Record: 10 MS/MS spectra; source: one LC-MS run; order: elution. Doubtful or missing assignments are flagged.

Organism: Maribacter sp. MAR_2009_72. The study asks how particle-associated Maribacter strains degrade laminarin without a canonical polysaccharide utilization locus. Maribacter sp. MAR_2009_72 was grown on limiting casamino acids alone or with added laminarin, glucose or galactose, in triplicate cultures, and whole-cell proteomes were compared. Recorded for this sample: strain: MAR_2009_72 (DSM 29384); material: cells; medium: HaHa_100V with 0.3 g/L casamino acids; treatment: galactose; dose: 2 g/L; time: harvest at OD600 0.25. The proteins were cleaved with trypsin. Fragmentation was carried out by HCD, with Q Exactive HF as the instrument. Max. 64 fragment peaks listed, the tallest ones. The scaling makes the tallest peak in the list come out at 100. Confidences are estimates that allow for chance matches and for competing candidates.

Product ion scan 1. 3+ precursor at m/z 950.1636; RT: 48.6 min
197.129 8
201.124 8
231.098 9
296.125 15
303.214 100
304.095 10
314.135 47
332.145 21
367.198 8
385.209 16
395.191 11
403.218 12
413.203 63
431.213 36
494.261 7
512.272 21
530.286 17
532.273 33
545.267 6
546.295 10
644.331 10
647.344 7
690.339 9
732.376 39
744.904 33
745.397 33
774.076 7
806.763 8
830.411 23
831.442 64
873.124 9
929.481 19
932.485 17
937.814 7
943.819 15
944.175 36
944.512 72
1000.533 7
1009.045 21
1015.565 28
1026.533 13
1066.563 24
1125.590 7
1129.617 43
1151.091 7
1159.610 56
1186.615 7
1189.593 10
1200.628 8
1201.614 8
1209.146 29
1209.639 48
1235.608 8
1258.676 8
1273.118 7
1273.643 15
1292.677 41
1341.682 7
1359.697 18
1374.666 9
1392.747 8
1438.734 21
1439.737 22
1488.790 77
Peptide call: ETTVVWDKNTGKPVYNAIVWQDKR with an M+1 precursor - 99%
Modifications: none | Bond coverage: 14 of 23
What each peak is: internal PV 197.129; internal TV 201.124; b2 231.098; y2 303.214; b3-H2O 314.135; b3 332.145; a4 403.218; b4-H2O 413.203; b4 431.213; b5-H2O 512.272; b5 530.286; y4 546.295; y5 732.376; y12^2 744.904; y6 831.442; p-H2O^3 943.819; y17-NH3^2 1000.533; y17^2 1009.045; y8 1015.565; y18^2 1066.563; y9 1129.617; y19-NH3^2 1151.091; y19^2 1159.610; y20-NH3^2 1200.628; y20^2 1209.146; y20^2+i 1209.639; y21^2 1258.676; b22^2 1273.118; y10 1292.677; b12-H2O 1341.682; b12 1359.697; b13-H2O 1438.734; b13-NH3 1439.737; y12 1488.790

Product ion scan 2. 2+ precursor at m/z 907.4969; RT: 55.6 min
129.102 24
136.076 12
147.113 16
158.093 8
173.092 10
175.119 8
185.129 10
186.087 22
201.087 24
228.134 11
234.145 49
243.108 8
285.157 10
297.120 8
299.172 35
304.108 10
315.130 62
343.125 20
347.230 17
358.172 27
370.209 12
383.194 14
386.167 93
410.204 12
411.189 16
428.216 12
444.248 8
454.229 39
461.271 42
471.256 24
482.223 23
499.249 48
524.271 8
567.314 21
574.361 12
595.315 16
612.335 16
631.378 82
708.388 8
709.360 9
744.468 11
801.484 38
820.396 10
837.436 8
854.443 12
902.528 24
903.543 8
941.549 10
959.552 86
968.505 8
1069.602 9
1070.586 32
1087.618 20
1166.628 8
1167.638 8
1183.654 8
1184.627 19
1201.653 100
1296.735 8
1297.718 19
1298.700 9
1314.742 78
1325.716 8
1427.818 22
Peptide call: AENALLNQGTGIGLNISK with an M+1 precursor - 99%
Modifications: none | Bond coverage: 16 of 17
What each peak is: y1-H2O 129.102; y1 147.113; internal NA-CO 158.093; a2 173.092; internal AL 185.129; internal NA 186.087; b2 201.087; internal LN 228.134; y2 234.145; internal NQ 243.108; internal GLN 285.157; b3-H2O 297.120; internal NAL 299.172; b3 315.130; y3 347.230; a4 358.172; b4 386.167; internal ENAL 428.216; y4-NH3 444.248; y4 461.271; a5 471.256; b5-NH3 482.223; b5 499.249; y5 574.361; b6-NH3 595.315; b6 612.335; y6 631.378; b7-NH3 709.360; y7 744.468; y8 801.484; b8 854.443; y9 902.528; y10-H2O 941.549; y10 959.552; y11-H2O 1069.602; y11-NH3 1070.586; y11 1087.618; y12-H2O 1183.654; y12-NH3 1184.627; y12 1201.653; y13-H2O 1296.735; y13-NH3 1297.718; y13 1314.742; y14 1427.818

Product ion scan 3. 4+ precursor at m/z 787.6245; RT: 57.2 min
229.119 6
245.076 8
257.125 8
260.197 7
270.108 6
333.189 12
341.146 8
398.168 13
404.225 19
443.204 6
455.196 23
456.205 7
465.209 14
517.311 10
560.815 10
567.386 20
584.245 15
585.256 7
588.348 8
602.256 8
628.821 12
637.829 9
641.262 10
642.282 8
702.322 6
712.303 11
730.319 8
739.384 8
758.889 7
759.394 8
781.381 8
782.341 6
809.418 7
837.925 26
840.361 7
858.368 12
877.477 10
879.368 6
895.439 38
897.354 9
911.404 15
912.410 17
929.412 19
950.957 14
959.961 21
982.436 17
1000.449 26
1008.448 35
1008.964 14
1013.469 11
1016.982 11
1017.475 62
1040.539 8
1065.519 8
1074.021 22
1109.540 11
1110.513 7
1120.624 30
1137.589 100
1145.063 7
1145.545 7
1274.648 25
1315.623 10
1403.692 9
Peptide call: EGTAGWGAQAAIDEN[Deamidated]GTLEHPYSTTAIAGTR with an M+1 precursor - 90%
Modifications: deamidation on N15 | Bond coverage: 20 of 30
What each peak is: internal ID 229.119; internal DE 245.076; internal GAQ 257.125; b3-H2O 270.108; y3 333.189; b4-H2O 341.146; b5-H2O 398.168; y4 404.225; internal WGAQ 443.204; y5 517.311; b6-H2O 584.245; y6 588.348; b6 602.256; y12-H2O^2 628.821; y12^2 637.829; b7-H2O 641.262; a8 702.322; b8-H2O 712.303; b8 730.319; y14^2 758.889; y14^2+i 759.394; y15^2 809.418; y16^2 837.925; b9-H2O 840.361; b9 858.368; y9 877.477; y17^2 895.439; b10-H2O 911.404; b10-H2O+i 912.410; b10 929.412; y18-H2O^2 950.957; y18^2 959.961; b11-H2O 982.436; b11 1000.449; y19-NH3^2 1008.964; y19^2 1017.475; y10 1040.539; y20^2 1074.021; y21^2 1109.540; y11 1137.589; y22^2 1145.063; y12 1274.648; y13 1403.692

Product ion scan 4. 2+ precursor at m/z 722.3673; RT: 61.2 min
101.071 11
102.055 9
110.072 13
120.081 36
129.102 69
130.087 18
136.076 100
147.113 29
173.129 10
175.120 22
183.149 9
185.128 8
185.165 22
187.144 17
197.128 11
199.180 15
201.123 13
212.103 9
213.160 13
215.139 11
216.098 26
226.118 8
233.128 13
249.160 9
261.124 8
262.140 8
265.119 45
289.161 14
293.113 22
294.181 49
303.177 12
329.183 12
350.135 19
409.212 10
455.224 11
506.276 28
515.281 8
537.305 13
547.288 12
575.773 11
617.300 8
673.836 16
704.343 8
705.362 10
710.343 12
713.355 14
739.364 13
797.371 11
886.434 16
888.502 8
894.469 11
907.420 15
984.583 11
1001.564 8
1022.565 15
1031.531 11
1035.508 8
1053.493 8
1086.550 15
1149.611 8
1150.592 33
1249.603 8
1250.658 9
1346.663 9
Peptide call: YEGAGTIEFLVDK with an M+2 precursor - 55%
What each peak is: immonium E 102.055; immonium F 120.081; y1-H2O 129.102; y1-NH3 130.087; immonium Y 136.076; y1 147.113; y2 262.140; a2 265.119; b2 293.113; b3 350.135; y11 1149.611

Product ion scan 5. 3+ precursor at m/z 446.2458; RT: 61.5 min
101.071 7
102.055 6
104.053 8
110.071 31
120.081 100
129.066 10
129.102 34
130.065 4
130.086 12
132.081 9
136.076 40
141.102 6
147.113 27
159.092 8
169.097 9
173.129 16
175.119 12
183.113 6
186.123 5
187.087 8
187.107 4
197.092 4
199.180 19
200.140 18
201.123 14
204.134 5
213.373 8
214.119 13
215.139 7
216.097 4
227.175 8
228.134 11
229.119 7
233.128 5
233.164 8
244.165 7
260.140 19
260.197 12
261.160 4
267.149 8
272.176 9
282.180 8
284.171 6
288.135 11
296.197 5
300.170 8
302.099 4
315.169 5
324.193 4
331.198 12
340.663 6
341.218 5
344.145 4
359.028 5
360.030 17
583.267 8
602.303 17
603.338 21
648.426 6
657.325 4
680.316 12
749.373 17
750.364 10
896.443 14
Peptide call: VNLLFFGNFHK with an M+1 precursor - 99%
Modifications: none | Bond coverage: 6 of 10
What each peak is: immonium H 110.071; immonium F 120.081; y1-H2O 129.102; y1-NH3 130.086; y1 147.113; a2 186.123; b2-NH3 197.092; b2 214.119; y2 284.171; internal NLL 341.218; y5 602.303; y6 749.373; y7 896.443

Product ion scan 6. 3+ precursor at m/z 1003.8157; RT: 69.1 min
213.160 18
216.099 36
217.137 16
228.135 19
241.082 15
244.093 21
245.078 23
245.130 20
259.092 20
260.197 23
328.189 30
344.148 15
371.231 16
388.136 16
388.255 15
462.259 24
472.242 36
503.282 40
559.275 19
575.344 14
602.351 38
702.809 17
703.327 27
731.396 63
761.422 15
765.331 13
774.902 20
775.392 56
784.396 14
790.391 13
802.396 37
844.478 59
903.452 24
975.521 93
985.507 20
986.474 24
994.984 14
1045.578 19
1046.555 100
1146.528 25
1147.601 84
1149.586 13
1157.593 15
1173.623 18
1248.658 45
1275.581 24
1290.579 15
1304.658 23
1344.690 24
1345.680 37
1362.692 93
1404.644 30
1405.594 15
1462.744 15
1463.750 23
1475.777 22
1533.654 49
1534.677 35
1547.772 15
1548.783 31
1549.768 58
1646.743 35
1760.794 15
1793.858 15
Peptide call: KDEVSGSVTNEEEEINTTAMLEVDQLK with an M+1 precursor - 99%
Modifications: none | Bond coverage: 20 of 26
What each peak is: internal TN 216.099; internal IN 228.135; internal EE-H2O 241.082; internal NE 244.093; internal DE 245.078; internal EE 259.092; y2 260.197; internal DEV 344.148; y3-NH3 371.231; internal EEE 388.136; y3 388.255; b4 472.242; y4 503.282; b5 559.275; y5 602.351; b13^2 702.809; b7 703.327; y6 731.396; b8-H2O 784.396; b8 802.396; y7 844.478; b9 903.452; y8 975.521; y9 1046.555; b11 1146.528; y10 1147.601; y11 1248.658; b12 1275.581; y12-H2O 1344.690; y12-NH3 1345.680; y12 1362.692; y13 1475.777; b14 1533.654; b15 1646.743; b16 1760.794

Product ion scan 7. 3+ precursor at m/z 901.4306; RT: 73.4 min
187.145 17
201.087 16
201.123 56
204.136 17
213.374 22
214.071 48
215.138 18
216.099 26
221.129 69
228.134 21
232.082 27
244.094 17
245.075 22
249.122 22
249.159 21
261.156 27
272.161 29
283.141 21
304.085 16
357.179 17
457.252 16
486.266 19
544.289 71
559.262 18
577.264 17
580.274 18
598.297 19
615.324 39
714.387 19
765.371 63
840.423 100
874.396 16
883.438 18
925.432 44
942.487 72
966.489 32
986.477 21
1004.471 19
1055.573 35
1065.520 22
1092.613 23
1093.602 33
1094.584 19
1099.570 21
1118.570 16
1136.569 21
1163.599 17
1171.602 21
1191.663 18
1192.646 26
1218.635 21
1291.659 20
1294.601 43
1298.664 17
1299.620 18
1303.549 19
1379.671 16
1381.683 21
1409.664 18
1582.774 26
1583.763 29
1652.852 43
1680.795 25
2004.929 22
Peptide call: TFGDGVVTDEPPMGEGFHLVAPWNK with an M+2 precursor - 90%
Modifications: none | Bond coverage: 8 of 24
What each peak is: a2 221.129; internal GEG 244.094; b2 249.122; y2 261.156; y4 544.289; b6-H2O 559.262; b6 577.264; y5-NH3 598.297; y5 615.324; y6 714.387; y15^2 840.423; b9-H2O 874.396; y18-NH3^2 1004.471; y9-NH3 1094.584; y14 1582.774

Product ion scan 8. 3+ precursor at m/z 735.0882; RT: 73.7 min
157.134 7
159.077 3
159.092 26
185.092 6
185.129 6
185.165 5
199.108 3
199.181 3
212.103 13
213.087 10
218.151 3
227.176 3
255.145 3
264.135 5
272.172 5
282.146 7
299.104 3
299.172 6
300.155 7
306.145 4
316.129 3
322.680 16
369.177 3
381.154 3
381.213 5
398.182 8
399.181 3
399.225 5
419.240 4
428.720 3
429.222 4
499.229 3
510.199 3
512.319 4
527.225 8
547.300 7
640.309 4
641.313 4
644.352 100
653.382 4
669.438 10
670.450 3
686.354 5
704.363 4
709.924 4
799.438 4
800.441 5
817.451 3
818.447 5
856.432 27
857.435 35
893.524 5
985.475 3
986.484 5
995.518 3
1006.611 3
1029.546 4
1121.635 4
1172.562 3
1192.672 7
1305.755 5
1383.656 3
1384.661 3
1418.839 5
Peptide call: IADSVNAILLADISHPAGLIAK with an M+1 precursor - 60% / IADSVNALLLADISHPAGLIAK with an M+1 precursor - 25%
The I/L forms fit the peaks equally well.
What each peak is (first sequence): a2 157.134; b2 185.129; y2 218.151; b3-H2O 282.146; b3 300.155; b4-H2O 369.177; y13^2 653.382; y7 669.438; y14^2 709.924; y9 893.524; y10 1006.611; y11 1121.635; y12 1192.672; y13 1305.755; y14 1418.839

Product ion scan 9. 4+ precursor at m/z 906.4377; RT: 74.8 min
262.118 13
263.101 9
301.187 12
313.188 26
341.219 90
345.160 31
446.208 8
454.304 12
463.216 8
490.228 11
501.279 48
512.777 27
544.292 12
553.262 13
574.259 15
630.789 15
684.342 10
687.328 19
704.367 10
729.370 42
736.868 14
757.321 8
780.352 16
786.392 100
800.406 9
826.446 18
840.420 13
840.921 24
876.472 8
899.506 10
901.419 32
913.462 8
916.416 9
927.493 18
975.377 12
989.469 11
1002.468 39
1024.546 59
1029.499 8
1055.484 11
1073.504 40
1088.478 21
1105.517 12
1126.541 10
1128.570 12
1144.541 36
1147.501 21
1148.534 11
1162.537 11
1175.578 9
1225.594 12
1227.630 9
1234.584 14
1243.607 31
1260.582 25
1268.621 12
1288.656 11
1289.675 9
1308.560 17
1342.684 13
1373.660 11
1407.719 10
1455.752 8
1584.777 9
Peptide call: LDFNPMTDKLIN[Deamidated]EKGEEVMFDEPTGWELPPK with an M+2 precursor - 65% / LDFNPMTDKLINEKGEEVMFDEPTGWELPPK with an M+3 precursor - 25%
Deamidation and a 13C precursor both add about 1 Da.
What each peak is (first sequence): y3 341.219; y4 454.304; b4 490.228; y9^2 512.777; y7 826.446; y8 927.493; y9 1024.546; b18-NH3^2 1029.499; b10 1175.578; b21^2 1234.584; y11 1268.621; b11 1288.656

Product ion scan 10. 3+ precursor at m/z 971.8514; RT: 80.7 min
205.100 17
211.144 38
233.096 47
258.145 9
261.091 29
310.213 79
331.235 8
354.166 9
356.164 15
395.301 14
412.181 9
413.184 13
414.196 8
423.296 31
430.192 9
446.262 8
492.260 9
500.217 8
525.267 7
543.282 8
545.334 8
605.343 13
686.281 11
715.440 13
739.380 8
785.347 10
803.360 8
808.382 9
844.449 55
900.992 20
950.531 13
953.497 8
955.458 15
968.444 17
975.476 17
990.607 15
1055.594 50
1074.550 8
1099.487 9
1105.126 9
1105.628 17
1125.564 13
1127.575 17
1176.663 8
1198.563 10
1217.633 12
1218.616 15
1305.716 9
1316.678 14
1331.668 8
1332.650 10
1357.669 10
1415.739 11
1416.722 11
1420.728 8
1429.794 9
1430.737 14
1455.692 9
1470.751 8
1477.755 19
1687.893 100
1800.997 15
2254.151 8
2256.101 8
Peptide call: EMLGSN[Deamidated]AVPIVLPIGDEADFKGIVDLAK with an M+1 precursor - 90%
Modifications: deamidation on N6 | Bond coverage: 16 of 27
What each peak is: internal PI 211.144; a2 233.096; internal LGS 258.145; b2 261.091; internal VPI 310.213; y3 331.235; b3-H2O 356.164; b4-H2O 413.184; internal PIVL 423.296; y4 446.262; b5-H2O 500.217; y5 545.334; b7-H2O 686.281; y7 715.440; y14^2 739.380; b8-H2O 785.347; b8 803.360; y16^2 844.449; y17^2 900.992; y18^2 950.531; y9 990.607; y20^2 1055.594; y21^2 1105.126; y10 1105.628; y11 1176.663; y12 1305.716; y13 1420.728; y14 1477.755; y16 1687.893; y17 1800.997